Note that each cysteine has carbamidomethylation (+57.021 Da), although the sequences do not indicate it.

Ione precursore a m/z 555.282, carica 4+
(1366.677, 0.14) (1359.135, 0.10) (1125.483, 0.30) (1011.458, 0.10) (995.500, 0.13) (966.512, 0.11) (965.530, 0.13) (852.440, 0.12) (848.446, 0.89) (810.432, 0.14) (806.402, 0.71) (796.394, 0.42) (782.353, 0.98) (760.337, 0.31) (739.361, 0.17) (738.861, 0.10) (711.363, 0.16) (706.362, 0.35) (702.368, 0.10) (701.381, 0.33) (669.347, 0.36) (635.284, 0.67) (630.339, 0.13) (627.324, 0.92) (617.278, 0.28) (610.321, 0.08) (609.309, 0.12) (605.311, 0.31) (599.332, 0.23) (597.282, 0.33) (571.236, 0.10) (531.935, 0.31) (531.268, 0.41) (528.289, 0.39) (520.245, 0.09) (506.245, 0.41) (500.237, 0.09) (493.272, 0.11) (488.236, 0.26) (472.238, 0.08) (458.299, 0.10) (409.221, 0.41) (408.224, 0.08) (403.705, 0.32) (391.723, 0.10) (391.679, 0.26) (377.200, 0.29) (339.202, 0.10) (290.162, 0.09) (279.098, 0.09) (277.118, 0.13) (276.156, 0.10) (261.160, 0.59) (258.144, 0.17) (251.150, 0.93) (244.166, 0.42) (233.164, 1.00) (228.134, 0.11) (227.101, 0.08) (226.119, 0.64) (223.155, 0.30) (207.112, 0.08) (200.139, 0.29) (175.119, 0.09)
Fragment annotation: 276.16 (y2), 377.20 (y3), 506.25 (y4), 635.28 (y5), 782.35 (y6), 391.68 (y6++), 1125.48 (y9), 1366.68 (y11), 796.39 (y13++), 531.27 (y13+++), 251.15 (b2), 409.22 (b4), 627.32 (b6), 852.44 (b8), 965.53 (b9), 669.35 (b12++), 258.14 (y2-H2O), 488.24 (y4-H2O), 617.28 (y5-H2O), 738.86 (y12-H2O++), 739.36 (y12-NH3++), 609.31 (b6-H2O), 706.36 (b7-H2O), 223.16 (a2), 599.33 (a6), 226.12 (internal PQ), 277.12 (internal FE), 339.20 (internal PQI), 472.24 (internal KDEV), 711.36 (internal PQIKDE)
Interpretation: HLTGFAPQIKDEVFEETEK, very strong, 99%
Mods: none | Formula: C100H152N24O33 | Calculated monoisotopic mass: 2217.0954 Da | Protein match: Dynamin-binding protein (DNMBP, Q6XZF7) | Residues: 1010-1028 | Taxon: Homo sapiens | Order taken from the database: H1-L2, T3-G4, F5-A6, P7-Q8, D11-E12, E18-K19

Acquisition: The sample was prepared from Homo sapiens. Proteolytic enzyme: trypsin. The peptide ions were fragmented by HCD.